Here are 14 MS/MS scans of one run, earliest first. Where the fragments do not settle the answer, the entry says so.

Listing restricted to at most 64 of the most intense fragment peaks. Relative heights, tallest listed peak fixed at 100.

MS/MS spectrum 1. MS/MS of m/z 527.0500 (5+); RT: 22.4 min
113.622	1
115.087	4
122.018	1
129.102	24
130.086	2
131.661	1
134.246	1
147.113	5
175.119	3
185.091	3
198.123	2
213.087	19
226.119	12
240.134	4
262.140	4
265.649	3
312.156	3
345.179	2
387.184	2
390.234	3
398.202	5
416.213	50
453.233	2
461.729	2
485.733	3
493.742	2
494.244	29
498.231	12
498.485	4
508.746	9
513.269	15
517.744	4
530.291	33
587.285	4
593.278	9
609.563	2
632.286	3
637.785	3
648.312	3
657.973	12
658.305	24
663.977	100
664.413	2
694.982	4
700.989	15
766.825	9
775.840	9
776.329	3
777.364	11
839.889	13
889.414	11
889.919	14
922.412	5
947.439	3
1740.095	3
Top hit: KTDAPQPDVKEEEEEKEEEKDK as its M+1 isotope
Match confidence: low, 45%
Runners-up: KTDAPQ[Deamidated]PDVKEEEEEKEEEKDK, low, 45%
Source protein: Calnexin (CANX, P27824)
Ion assignments, assuming the first:
663.977 → y16+++
416.213 → b4+
129.102 → y1-H2O+
213.087 → internal-PD
513.269 → b5+
889.919 → y14++ isotope
839.889 → y13++
226.119 → internal-PQ
777.364 → y6+
889.414 → y14++
508.746 → y8-H2O++
775.840 → y12++
593.278 → y14+++
766.825 → y12-H2O++
147.113 → y1+
398.202 → b4-H2O+
262.140 → y2+
648.312 → y5+
185.091 → internal-PD-CO
312.156 → b6-H2O++
637.785 → y10-H2O++
390.234 → y3+
345.179 → b3+
453.233 → y7++
130.086 → y1-NH3+
387.184 → internal-KEE
198.123 → internal-PQ-CO

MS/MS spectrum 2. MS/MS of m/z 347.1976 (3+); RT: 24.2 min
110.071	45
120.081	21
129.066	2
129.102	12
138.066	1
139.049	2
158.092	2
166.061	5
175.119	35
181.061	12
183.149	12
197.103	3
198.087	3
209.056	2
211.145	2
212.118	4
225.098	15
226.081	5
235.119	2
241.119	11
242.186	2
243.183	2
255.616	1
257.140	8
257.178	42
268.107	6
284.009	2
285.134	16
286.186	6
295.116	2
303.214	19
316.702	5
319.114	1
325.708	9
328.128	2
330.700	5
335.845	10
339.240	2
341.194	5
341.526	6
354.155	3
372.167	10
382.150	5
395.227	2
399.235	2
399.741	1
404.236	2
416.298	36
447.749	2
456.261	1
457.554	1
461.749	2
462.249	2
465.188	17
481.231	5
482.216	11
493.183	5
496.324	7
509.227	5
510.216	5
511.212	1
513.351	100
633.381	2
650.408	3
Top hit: QNFHPLKR
Match confidence: very high, 99%
Runners-up: nothing close
Chemical formula: C47H74N16O11
Calculated mass: 1038.5723 Da
Mass error: -1.3 ppm
Intensity explained: 72%
Source protein: Metallophosphoesterase 1 (MPPE1, Q53F39)
Ion assignments:
513.351 → y4+
110.071 → imm. H
257.178 → y4++
416.298 → y3+
175.119 → y1+
120.081 → imm. F
303.214 → y2+
285.134 → internal-FH
225.098 → b2-H2O+
183.149 → internal-PL-CO
372.167 → b3-H2O+
325.708 → y5++
257.140 → internal-FH-CO
496.324 → y4-NH3+
341.526 → prec-NH3+++
286.186 → y2-NH3+
341.194 → prec-H2O+++
509.227 → b4-H2O+
226.081 → b2-NH3+
650.408 → y5+
158.092 → y1-NH3+
211.145 → internal-PL
339.240 → internal-PLK
447.749 → y7-NH3++
242.186 → internal-LK
235.119 → internal-HP
633.381 → y5-NH3+
456.261 → y7++

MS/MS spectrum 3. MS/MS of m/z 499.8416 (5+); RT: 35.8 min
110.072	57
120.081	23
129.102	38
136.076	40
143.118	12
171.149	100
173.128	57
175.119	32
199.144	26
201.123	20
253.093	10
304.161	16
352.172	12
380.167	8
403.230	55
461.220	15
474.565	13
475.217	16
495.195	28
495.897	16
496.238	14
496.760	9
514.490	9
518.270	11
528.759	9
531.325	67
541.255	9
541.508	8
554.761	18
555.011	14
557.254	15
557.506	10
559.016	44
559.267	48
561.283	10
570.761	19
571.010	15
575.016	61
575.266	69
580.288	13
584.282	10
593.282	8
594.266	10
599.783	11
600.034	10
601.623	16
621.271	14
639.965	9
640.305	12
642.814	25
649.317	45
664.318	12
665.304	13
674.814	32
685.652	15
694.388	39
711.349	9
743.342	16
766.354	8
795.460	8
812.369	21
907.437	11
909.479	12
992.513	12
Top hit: VVAGNHDIGFHYEM[Oxidation]NTYKVER
Match confidence: very high, 99%
Runners-up: nothing close
Chemical formula: C110H163N31O34S
Calculated mass: 2494.1699 Da
Mass error: +0.7 ppm
Intensity explained: 50%
Source protein: Metallophosphoesterase 1 (MPPE1, Q53F39)
Ion assignments:
171.149 → a2+
531.325 → y4+
110.072 → imm. H
403.230 → y3+
136.076 → imm. Y
694.388 → y5+
175.119 → y1+
674.814 → y10++
199.144 → b2+
642.814 → y10-CH4SO++
120.081 → imm. F
495.897 → y11+++
601.623 → y14+++
743.342 → y11++
304.161 → y2+
685.652 → y16+++
496.238 → prec-H2O^5
640.305 → y15+++ isotope
909.479 → y7+
992.513 → y8-CH4SO+
253.093 → internal-HD
584.282 → y9-H2O++
561.283 → b6-NH3+
711.349 → y11-CH4SO++
496.760 → y8-CH4SO++
528.759 → y8++
639.965 → y15+++
380.167 → internal-AGNH
593.282 → y9++
766.354 → y19+++

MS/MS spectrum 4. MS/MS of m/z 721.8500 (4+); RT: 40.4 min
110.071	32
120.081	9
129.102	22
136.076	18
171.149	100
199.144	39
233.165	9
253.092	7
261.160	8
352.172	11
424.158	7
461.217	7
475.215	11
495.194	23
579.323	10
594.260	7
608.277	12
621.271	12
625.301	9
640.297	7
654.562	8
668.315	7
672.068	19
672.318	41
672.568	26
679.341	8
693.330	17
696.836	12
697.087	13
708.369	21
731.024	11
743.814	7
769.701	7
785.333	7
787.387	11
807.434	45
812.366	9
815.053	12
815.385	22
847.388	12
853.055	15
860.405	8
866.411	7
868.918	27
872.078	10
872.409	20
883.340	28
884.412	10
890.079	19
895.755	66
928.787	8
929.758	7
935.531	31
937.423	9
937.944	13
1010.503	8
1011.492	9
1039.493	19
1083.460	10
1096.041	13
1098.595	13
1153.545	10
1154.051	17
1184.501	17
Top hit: VVAGNHDIGFHYEMNTYKVERFEK as its M+1 isotope
Match confidence: low, 60%
Runners-up: VVAGN[Deamidated]HDIGFHYEMNTYKVERFEK, very low, 30%
Source protein: Metallophosphoesterase 1 (MPPE1, Q53F39)
Ion assignments, assuming the first:
171.149 → a2+
895.755 → y22+++
807.434 → y6+
672.318 → y22++++ isotope
199.144 → b2+
110.071 → imm. H
935.531 → y7+
868.918 → y13++
672.568 → y22++++ 2nd isotope
815.385 → y19+++ isotope
129.102 → y1-H2O+
708.369 → y5+
872.409 → y21+++ isotope
1039.493 → y16++
672.068 → y22++++
136.076 → imm. Y
693.330 → b7+
1154.051 → y18++ isotope
1098.595 → y8+
697.087 → y23++++ isotope
1096.041 → y17++
815.053 → y19+++
696.836 → y23++++
787.387 → y12++
731.024 → y17+++
1153.545 → y18++
579.323 → y4+
872.078 → y21+++
120.081 → imm. F
625.301 → y14+++
860.405 → y13-NH3++
1010.503 → b10+
424.158 → internal-GNHD
253.092 → internal-HD

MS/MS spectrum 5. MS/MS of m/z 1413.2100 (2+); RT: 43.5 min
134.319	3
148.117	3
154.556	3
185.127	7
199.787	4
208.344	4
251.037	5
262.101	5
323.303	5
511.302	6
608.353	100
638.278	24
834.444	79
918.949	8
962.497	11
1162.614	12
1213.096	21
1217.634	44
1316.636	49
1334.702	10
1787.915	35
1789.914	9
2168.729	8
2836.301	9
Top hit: ALSQPEAGPGEPDQLTASLQPEPPAPAR as its M+1 isotope
Match confidence: high, 90%
Runners-up: nothing close
Chemical formula: C122H194N34O43
Calculated mass: 2823.4039 Da
Intensity explained: 60%
Source protein: E3 ubiquitin-protein ligase AMFR (AMFR, Q9UKV5)
Ion assignments:
608.353 → y6+
834.444 → y8+
1787.915 → y17+
1213.096 → y24++
1162.614 → y11+
962.497 → y9+
1334.702 → y13+
185.127 → b2+
511.302 → y5+

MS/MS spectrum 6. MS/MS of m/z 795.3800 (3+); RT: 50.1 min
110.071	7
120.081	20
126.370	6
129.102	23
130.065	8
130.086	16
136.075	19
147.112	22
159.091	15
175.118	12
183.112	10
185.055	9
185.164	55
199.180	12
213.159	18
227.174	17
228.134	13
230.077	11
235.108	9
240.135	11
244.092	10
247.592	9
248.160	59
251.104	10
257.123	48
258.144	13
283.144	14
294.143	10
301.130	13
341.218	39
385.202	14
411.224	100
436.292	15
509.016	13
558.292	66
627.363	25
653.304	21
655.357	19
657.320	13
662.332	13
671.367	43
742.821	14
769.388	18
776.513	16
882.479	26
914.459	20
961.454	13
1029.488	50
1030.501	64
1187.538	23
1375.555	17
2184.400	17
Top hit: IVQQWNLQDNDDDQLFYTK as its M+1 isotope
Match confidence: high, 90%
Runners-up: nothing close
Chemical formula: C106H155N27O36
Calculated mass: 2382.1128 Da
Intensity explained: 65%
Source protein: Procollagen-lysine,2-oxoglutarate 5-dioxygenase 2 (PLOD2, O00469)
Ion assignments:
411.224 → y3+
558.292 → y4+
248.160 → y2+
185.164 → a2+
1029.488 → y8+
257.123 → internal-QQ
671.367 → y5+
341.218 → b3+
882.479 → b7+
627.363 → a5+
129.102 → y1-H2O+
147.112 → y1+
120.081 → imm. F
914.459 → y7+
655.357 → b5+
136.075 → imm. Y
213.159 → b2+
769.388 → b6+
130.086 → y1-NH3+
159.091 → imm. W
228.134 → internal-VQ
301.130 → internal-WN
230.077 → internal-DN
244.092 → internal-QD

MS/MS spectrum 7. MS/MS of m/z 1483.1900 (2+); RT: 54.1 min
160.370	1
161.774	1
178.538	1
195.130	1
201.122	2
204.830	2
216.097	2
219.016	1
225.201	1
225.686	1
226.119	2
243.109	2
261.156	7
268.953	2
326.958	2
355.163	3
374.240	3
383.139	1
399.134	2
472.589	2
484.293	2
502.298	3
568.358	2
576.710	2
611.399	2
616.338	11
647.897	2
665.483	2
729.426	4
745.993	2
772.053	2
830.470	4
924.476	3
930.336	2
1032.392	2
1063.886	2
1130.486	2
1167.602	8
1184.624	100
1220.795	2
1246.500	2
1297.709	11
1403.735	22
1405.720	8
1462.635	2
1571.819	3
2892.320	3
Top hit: VEMGTSSQNDVDMSWIPQETLNQINK as its M+1 isotope
Match confidence: high, 90%
Runners-up: nothing close
Chemical formula: C124H198N34O46S2
Calculated mass: 2963.3641 Da
Intensity explained: 67%
Source protein: Translocon-associated protein subunit alpha (SSR1, P43307)
Ion assignments:
1184.624 → y10+
616.338 → y5+
1297.709 → y11+
1167.602 → y10-NH3+
261.156 → y2+
830.470 → y7+
729.426 → y6+
374.240 → y3+
355.163 → internal-PQE
502.298 → y4+
1246.500 → b12-NH3+
216.097 → internal-SQ
1130.486 → b11-H2O+
1032.392 → b10-NH3+
226.119 → internal-PQ
243.109 → internal-QN
201.122 → a2+

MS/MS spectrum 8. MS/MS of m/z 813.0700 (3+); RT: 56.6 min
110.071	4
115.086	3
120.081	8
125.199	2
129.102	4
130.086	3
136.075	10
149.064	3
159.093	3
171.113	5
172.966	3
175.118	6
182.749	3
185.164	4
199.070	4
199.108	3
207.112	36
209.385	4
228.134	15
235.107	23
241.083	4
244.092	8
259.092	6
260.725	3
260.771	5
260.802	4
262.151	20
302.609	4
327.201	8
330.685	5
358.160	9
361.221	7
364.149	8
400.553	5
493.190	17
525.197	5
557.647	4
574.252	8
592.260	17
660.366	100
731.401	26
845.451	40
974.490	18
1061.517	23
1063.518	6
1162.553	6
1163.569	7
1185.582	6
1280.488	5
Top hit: SFEEVINLVDQTSENAPTTVSR as its M+1 isotope
Match confidence: high, 90%
Runners-up: nothing close
Chemical formula: C103H166N28O40
Calculated mass: 2435.1816 Da
Intensity explained: 81%
Source protein: Serine/threonine-protein kinase/endoribonuclease IRE1 (ERN1, O75460)
Ion assignments:
660.366 → y6+
845.451 → y8+
207.112 → a2+
731.401 → y7+
235.107 → b2+
1061.517 → y10+
262.151 → y2+
974.490 → y9+
493.190 → b4+
592.260 → b5+
228.134 → internal-IN
358.160 → internal-EEV
364.149 → b3+
120.081 → imm. F
327.201 → internal-VIN
574.252 → b5-H2O+
244.092 → internal-DQ
361.221 → y3+
259.092 → internal-EE
175.118 → y1+
1162.553 → y11+
171.113 → internal-PT-CO
330.685 → y6++
241.083 → internal-EE-H2O
199.108 → internal-PT

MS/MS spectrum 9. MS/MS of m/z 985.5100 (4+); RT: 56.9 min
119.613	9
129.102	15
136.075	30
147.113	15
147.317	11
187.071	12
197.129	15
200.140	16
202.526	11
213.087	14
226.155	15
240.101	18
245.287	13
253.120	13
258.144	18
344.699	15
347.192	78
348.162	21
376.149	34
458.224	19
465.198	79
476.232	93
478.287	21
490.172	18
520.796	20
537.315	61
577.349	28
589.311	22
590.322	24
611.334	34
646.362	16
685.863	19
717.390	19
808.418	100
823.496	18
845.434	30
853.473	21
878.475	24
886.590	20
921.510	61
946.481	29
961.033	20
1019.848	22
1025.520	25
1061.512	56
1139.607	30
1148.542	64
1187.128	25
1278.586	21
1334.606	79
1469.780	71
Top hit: QVHLVSPLTTYMVPKPEEINLLTGESDTQQIEAEK as its M+1 isotope
Match confidence: high, 85%
Runners-up: none of these, very low, 15%
Chemical formula: C173H281N43O59S
Calculated mass: 3937.0030 Da
Intensity explained: 54%
Source protein: Lipid scramblase CLPTM1L (CLPTM1L, Q96KA5)
Ion assignments:
476.232 → y4+
1334.606 → y12+
347.192 → y3+
1469.780 → b13+
1148.542 → y10+
1061.512 → y9+
611.334 → b11-H2O++
136.075 → imm. Y
845.434 → y7+
946.481 → y8+
577.349 → b5+
1025.520 → b18++
1187.128 → b21-NH3++
589.311 → y5+
348.162 → b3-NH3+
685.863 → b12++
458.224 → y4-H2O+
258.144 → y2-H2O+
646.362 → b6-H2O+
200.140 → a2+
197.129 → internal-VP
226.155 → internal-PK
147.113 → y1+
129.102 → y1-H2O+
187.071 → internal-GE

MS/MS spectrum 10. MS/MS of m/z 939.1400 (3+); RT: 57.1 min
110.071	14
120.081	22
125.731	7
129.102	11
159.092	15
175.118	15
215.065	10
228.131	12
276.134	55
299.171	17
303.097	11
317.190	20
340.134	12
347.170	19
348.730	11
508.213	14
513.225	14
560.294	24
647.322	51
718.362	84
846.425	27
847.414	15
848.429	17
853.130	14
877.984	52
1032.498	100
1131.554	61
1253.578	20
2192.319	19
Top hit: FQAVQISGLDPNGEQVVWQASGWAAR as its M+1 isotope
Match confidence: high, 85%
Runners-up: none of these, very low, 15%
Chemical formula: C126H188N36O38
Calculated mass: 2813.3885 Da
Intensity explained: 67%
Source protein: Peptide deformylase, mitochondrial (PDF, Q9HBH1)
Ion assignments:
1032.498 → y9+
718.362 → y7+
1131.554 → y10+
276.134 → b2+
647.322 → y6+
846.425 → y8+
560.294 → y5+
120.081 → imm. F
317.190 → y3+
347.170 → b3+
299.171 → internal-QAV
159.092 → imm. W
175.118 → y1+

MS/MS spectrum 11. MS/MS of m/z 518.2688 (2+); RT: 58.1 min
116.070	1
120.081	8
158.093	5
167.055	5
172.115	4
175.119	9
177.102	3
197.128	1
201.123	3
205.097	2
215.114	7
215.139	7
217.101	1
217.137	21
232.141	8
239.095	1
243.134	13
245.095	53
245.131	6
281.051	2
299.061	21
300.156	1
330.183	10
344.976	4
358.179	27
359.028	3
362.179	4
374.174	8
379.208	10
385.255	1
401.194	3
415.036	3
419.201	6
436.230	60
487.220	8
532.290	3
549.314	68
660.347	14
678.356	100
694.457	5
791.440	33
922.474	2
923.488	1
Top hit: [Acetyl]-AMIELGFGR
Match confidence: very high, 99%
Runners-up: nothing close
Chemical formula: C46H74N12O13S
Calculated mass: 1034.5219 Da
Mass error: +1.1 ppm
Intensity explained: 89%
Source protein: Metallophosphoesterase 1 (MPPE1, Q53F39)
Ion assignments:
678.356 → y6+
549.314 → y5+
436.230 → y4+
245.095 → b2+
791.440 → y7+
358.179 → b3+
217.137 → internal-MI-CO
660.347 → y6-H2O+
243.134 → internal-IE
330.183 → a3+
379.208 → y3+
175.119 → y1+
120.081 → imm. F
487.220 → b4+
232.141 → y2+
374.174 → internal-MIE
215.114 → y2-NH3+
215.139 → internal-IE-CO
419.201 → y4-NH3+
245.131 → internal-MI
158.093 → y1-NH3+
362.179 → y3-NH3+
177.102 → internal-GF-CO
532.290 → y5-NH3+
205.097 → internal-GF
922.474 → y8+
300.156 → internal-ELG
217.101 → a2+

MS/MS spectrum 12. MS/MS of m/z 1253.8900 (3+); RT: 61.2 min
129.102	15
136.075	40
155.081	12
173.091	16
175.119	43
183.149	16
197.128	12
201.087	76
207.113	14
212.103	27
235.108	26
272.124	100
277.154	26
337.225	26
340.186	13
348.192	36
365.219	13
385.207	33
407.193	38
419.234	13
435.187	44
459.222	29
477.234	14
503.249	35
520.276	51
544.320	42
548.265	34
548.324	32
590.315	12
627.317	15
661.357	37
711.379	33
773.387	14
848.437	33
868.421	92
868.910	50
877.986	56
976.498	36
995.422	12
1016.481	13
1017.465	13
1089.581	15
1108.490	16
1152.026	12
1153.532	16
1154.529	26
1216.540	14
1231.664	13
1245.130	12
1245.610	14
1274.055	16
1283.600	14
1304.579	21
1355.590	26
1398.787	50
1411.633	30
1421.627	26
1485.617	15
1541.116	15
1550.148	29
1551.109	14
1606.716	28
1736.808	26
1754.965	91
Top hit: AEAYLIEEMYDEAIQDYETAQ[Deamidated]EHNENDQQIR
Match confidence: very low, 35%
Runners-up: AEAYLIEEMYDEAIQ[Deamidated]DYETAQEHNENDQQIR, very low, 30%; AEAYLIEEMYDEAIQDYETAQEHN[Deamidated]ENDQQIR, very low, 25%
Source protein: DnaJ homolog subfamily C member 3 (DNAJC3, Q13217)
Ion assignments, assuming the first:
272.124 → b3+
201.087 → b2+
520.276 → a5+
435.187 → b4+
175.119 → y1+
544.320 → y4+
136.075 → imm. Y
407.193 → a4+
661.357 → b6+
348.192 → internal-AYL
548.265 → b5+
1411.633 → y11+
1550.148 → y25++
1355.590 → y22++
173.091 → a2+
1274.055 → y21++
1153.532 → y9+
1541.116 → y25-H2O++
1485.617 → y24++
773.387 → y6+
477.234 → internal-EAYL
1216.540 → y20++
1016.481 → y8+
1152.026 → y19++

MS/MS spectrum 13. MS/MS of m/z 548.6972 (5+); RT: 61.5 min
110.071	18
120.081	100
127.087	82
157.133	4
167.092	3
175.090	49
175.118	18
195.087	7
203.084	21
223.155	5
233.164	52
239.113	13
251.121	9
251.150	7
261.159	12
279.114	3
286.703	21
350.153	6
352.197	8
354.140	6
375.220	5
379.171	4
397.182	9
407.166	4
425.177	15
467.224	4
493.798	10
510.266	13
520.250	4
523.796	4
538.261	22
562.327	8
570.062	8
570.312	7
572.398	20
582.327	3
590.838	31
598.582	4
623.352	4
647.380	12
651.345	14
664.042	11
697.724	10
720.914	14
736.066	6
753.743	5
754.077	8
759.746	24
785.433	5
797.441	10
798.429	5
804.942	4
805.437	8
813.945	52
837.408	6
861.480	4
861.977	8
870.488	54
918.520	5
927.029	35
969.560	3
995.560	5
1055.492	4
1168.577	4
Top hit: AMFLADTHLLGEFLGHWLDKLRR
Match confidence: very high, 99%
Runners-up: nothing close
Chemical formula: C127H195N35O31S
Calculated mass: 2738.4479 Da
Mass error: +0.6 ppm
Intensity explained: 77%
Source protein: Metallophosphoesterase 1 (MPPE1, Q53F39)
Ion assignments:
120.081 → imm. F
870.488 → y14++
233.164 → internal-FL-CO
813.945 → y13++
175.090 → a2+
927.029 → y15++
590.838 → y9++
759.746 → y19+++
286.703 → y4++
203.084 → b2+
572.398 → y4+
175.118 → y1+
110.071 → imm. H
425.177 → internal-ADTH
720.914 → y11++
239.113 → internal-TH
647.380 → y10++
261.159 → internal-FL
664.042 → y16+++
697.724 → y17+++
493.798 → y7++
797.441 → y20+++
251.121 → internal-MF-CO
352.197 → internal-THL
562.327 → y8++
805.437 → y13-NH3++
861.977 → y14-NH3++
251.150 → internal-HL
195.087 → internal-GH
350.153 → b3+
354.140 → internal-DTH
736.066 → y18+++
995.560 → y16++
785.433 → y12++
918.520 → y15-NH3++
375.220 → y8+++
223.155 → internal-HL-CO
861.480 → y14-H2O++
467.224 → internal-DTHL
804.942 → y13-H2O++
582.327 → y9-NH3++
969.560 → y7-NH3+
279.114 → internal-MF
167.092 → internal-GH-CO

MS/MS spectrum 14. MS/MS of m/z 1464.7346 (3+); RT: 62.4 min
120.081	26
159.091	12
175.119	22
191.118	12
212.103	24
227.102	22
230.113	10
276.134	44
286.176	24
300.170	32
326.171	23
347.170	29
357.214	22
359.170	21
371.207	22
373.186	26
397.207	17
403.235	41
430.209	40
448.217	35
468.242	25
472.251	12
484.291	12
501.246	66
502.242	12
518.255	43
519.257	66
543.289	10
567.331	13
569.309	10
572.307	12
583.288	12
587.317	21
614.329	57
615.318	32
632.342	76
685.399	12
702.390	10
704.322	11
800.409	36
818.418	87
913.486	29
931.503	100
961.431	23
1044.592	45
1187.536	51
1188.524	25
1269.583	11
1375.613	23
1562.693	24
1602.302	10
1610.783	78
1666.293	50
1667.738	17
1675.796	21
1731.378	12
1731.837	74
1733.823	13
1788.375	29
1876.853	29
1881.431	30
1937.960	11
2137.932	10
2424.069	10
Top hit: AFQTALWLLQPEVVFILGDIFDEGKWSTPEAWADDVER
Match confidence: high, 90%
Runners-up: nothing close
Chemical formula: C206H299N47O60
Calculated mass: 4391.1790 Da
Mass error: +0.7 ppm
Intensity explained: 74%
Source protein: Metallophosphoesterase 1 (MPPE1, Q53F39)
Ion assignments:
931.503 → b8+
818.418 → b7+
1610.783 → y28++
632.342 → b6+
501.246 → b5-H2O+
519.257 → b5+
614.329 → b6-H2O+
1187.536 → y10+
1666.293 → y29-NH3++
1044.592 → b9+
276.134 → internal-FQ
518.255 → y4+
403.235 → y3+
430.209 → b4-H2O+
800.409 → b7-H2O+
448.217 → b4+
615.318 → b6-NH3+
300.170 → internal-LW
347.170 → b3+
913.486 → b8-H2O+
120.081 → imm. F
468.242 → internal-LQPE
212.103 → internal-QT-H2O
286.176 → internal-TAL
326.171 → internal-PEV
1375.613 → y12+
961.431 → y8+
227.102 → internal-PE
175.119 → y1+
371.207 → internal-ALW
159.091 → imm. W
191.118 → a2+
484.291 → internal-ALWL
1731.378 → y30++
572.307 → internal-PEVVF
704.322 → y6+
1937.960 → b34++
2137.932 → y18+
230.113 → internal-QT

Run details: Species: Homo sapiens. The sample was digested using trypsin. Precursor fragmentation: HCD.